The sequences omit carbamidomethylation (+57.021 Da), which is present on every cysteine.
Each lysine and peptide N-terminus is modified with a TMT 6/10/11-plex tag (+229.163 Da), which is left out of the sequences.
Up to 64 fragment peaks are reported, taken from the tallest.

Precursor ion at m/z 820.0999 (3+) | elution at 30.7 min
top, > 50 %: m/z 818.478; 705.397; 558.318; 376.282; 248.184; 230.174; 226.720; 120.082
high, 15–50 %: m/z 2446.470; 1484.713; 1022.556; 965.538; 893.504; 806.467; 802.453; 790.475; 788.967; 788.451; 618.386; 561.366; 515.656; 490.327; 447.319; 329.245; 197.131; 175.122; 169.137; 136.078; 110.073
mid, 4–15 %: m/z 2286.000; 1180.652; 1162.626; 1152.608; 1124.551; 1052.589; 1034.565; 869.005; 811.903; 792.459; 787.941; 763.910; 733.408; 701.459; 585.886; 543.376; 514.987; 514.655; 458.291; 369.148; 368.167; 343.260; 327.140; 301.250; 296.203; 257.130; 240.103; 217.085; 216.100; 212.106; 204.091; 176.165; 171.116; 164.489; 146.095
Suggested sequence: VNDFLFSQQQESTSGANK
Assignment confidence: 0.99
Other contenders: none found
Modified residues: only the fixed ones | Monoisotopic mass: 2457.2542 Da | Error: +9.6 ppm | Intensity explained: 55% | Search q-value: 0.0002 | Measured neutral mass: 2457.278 Da | Residues whose order the peaks leave open: N2-D3, T13-S14
Assignments: 120.082 = Imm-F, 216.100 = internal SQ, 217.085 = internal ES, 230.174 = intact tag, 257.130 = internal QQ, 301.250 = a1+, 329.245 = b1+, 376.282 = y1+, 490.327 = y2+, 558.318 = b3+, 561.366 = y3+, 618.386 = y4+, 705.397 = b4+, 788.451 = y6-H2O+, 790.475 = a5+, 806.467 = y6+, 811.903 = y13-H2O++, 818.478 = b5+, 893.504 = y7+, 965.538 = b6+, 1022.556 = y8+, 1034.565 = b7-H2O+, 1052.589 = b7+, 1162.626 = b8-H2O+, 1180.652 = b8+

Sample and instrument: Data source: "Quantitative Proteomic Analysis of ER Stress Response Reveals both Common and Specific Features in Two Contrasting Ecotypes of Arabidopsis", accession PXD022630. Source organism: Arabidopsis thaliana. Sample conditions: material: whole seedlings. Proteins were cut into peptides with trypsin. Instrument: Q Exactive; fragmentation: HCD.